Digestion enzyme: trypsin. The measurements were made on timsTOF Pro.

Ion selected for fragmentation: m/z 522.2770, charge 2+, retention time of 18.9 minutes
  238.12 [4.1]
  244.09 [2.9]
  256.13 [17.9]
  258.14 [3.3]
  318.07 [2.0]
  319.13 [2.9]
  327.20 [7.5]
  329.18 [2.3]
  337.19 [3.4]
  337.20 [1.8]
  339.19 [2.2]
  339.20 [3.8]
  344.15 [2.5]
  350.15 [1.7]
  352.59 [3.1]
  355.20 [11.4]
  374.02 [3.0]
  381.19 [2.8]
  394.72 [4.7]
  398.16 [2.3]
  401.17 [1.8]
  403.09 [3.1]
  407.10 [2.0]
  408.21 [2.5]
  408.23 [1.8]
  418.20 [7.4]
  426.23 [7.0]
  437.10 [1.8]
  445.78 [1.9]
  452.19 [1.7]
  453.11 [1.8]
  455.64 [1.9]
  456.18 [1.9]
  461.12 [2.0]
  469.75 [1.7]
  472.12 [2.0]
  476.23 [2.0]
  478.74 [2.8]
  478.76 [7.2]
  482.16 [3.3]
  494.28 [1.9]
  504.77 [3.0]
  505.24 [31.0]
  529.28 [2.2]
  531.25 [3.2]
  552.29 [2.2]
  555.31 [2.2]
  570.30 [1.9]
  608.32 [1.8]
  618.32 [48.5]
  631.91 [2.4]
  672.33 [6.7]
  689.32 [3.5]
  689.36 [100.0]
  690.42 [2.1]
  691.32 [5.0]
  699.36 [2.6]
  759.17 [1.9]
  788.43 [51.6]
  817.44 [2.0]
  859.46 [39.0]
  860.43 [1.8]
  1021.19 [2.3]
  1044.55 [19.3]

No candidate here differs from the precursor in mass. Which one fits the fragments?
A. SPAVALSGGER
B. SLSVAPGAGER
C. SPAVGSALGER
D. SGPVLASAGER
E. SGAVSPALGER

Answer: A (SPAVALSGGER). b and y ions matched in the spectrum: 11 for A, 2 for B, 8 for C, 1 for D and 2 for E.

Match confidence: very high, 99%
Assignments:
mz,ion
689.36,y(7)
788.43,y(8)
618.32,y(6)
859.46,y(9)
505.24,y(5)
256.13,b(3)
355.20,b(4)
327.20,a(4)
418.20,y(4)
478.76,y(10)++
426.23,b(5)
672.33,y(7)-NH3
394.72,y(8)++
238.12,b(3)-H2O
339.20,int(PAVA)
337.19,b(4)-H2O
258.14,int(LSG)
244.09,int(GGE)
344.15,y(3)-NH3
329.18,int(ALSG)
401.17,y(4)-NH3
408.23,b(5)-H2O
469.75,y(10)-H2O++